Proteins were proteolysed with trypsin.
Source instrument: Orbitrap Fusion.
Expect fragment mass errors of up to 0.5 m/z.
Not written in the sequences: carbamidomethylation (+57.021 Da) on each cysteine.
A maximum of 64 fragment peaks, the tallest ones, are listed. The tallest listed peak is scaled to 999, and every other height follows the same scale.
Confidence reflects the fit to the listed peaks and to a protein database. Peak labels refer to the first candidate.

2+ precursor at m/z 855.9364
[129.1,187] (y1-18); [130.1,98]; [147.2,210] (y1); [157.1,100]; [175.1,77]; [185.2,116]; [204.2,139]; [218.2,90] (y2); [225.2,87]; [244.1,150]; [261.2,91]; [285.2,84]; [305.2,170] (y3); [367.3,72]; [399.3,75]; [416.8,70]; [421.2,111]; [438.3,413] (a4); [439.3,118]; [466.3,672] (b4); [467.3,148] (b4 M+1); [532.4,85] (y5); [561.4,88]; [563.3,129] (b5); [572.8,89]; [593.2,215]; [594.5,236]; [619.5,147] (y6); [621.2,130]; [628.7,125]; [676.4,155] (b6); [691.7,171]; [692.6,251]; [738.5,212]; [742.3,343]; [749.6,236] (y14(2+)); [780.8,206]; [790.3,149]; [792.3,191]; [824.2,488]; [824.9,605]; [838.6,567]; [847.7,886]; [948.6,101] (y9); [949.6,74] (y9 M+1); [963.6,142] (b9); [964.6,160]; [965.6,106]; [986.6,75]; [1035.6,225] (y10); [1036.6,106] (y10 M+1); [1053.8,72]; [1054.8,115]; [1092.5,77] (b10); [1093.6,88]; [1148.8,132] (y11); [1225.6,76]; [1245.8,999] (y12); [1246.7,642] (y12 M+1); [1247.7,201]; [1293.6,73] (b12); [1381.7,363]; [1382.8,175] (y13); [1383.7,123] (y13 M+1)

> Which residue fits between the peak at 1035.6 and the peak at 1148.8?
The match is leucine or isoleucine (L/I): gap 113.2, residue mass 113.1.

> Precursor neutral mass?
1709.858 Da, i.e. (m/z − 1.00728) × 2.

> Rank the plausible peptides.
VNDHPISTVESNLSAK [near certain, 99%]

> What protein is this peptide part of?
RAF-like serine/threonine-protein kinase 24 (RAF24, O64768), residues 478 to 493 (other genes whose proteins hold it: 3).

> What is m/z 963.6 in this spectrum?
Peak at m/z 963.6, assigned b9: the first 9 residues (VNDHPISTV), charge 1+.